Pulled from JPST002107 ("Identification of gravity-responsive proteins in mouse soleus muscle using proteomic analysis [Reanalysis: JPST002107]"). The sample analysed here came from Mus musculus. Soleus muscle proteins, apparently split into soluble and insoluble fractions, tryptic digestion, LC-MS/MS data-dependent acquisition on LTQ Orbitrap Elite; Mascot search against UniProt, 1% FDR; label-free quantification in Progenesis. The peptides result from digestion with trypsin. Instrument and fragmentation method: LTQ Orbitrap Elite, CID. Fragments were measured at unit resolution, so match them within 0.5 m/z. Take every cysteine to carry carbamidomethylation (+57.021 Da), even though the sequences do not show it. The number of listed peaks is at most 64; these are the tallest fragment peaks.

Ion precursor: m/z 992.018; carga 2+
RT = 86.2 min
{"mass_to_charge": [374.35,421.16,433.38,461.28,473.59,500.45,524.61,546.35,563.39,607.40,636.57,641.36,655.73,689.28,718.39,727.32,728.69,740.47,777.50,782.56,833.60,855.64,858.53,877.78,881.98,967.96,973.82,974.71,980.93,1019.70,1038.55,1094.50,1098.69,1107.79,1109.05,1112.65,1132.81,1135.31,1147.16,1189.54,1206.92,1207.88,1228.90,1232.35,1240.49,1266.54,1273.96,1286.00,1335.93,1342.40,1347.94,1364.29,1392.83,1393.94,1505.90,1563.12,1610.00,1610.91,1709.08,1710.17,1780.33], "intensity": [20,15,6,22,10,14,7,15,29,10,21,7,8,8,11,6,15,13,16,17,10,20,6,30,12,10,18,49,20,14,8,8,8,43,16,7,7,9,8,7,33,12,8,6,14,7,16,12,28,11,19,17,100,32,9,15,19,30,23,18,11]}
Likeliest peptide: CLFGLGEVDDKIYVVAGK, probability 99%
Modified residues: only the fixed ones
Elemental formula: C90H143N21O27S
Calculated monoisotopic mass: 1982.0183 Da
Bonds covered: 11 of 17
Protein match: Kelch-like protein 41 (Klhl41, A2AUC9)
Position in protein: 389-406
Protein's organism: Mus musculus
Precursor neutral mass: 1982.021 Da
Order taken from the database: C1-F3, K11-I12, A16-K18
What each peak is: 374.35 -> y(4) | 473.59 -> y(5) | 636.57 -> y(6) | 877.78 -> y(8) | 1107.79 -> y(10) | 1206.92 -> y(11) | 1335.93 -> y(12) | 1392.83 -> y(13) | 1505.90 -> y(14) | 1563.12 -> y(15) | 777.50 -> b(7) | 1347.94 -> b(12) | 1610.00 -> b(14) | 1709.08 -> b(15) | 858.53 -> b(8)-18 | 1207.88 -> y(11) M+1 | 1393.94 -> y(13) M+1